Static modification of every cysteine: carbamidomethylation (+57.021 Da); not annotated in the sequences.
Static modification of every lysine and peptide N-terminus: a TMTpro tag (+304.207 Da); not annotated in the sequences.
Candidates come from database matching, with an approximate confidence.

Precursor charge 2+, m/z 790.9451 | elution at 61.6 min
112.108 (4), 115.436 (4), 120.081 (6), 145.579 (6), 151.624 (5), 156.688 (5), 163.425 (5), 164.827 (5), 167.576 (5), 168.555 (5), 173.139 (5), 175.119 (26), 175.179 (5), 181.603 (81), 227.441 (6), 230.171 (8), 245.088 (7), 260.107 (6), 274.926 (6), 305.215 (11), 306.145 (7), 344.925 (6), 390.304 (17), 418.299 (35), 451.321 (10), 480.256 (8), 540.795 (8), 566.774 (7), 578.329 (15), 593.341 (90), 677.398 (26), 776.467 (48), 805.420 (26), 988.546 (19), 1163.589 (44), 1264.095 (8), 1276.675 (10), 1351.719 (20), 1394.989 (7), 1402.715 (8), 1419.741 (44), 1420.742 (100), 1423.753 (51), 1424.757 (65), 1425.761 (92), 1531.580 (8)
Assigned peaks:
- 120.081: F immonium
- 175.119: y1
- 305.215: tag ion
- 306.145: SAF internal
- 390.304: a1
- 418.299: b1
- 480.256: y4
- 578.329: b2
- 593.341: y5
- 677.398: b3
- 776.467: b4
- 805.420: y7
- 988.546: b6
- 1163.589: y10
Hits:
1. LCVVPDISAFR (confidence 99%)
Mods: only the fixed ones; Elemental formula: C65[13C]7H118N16[15N]2O19S; Calculated mass: 1579.8717 Da; Mass error: +2.5 ppm; Matched intensity: 38%; Bonds covered: 7 of 10; Source protein: Recombining binding protein suppressor of hairless (Rbpj, P31266); Protein positions: 428-438; Species: Mus musculus; Observed mass: 1579.876 Da; Specificity: one end was not made by the enzyme; Stretches of unproven order: P5-D6, S8-F10

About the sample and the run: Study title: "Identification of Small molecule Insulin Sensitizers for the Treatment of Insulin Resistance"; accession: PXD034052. Taxonomy: Mus musculus. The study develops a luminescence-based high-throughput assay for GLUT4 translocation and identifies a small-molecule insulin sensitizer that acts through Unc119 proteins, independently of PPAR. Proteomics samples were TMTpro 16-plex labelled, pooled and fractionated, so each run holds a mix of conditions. Sample conditions: multiplex: pooled TMTpro-16plex channels of mixed experimental conditions. The peptides result from digestion with trypsin. Instrument: Orbitrap Eclipse; fragmentation: HCD.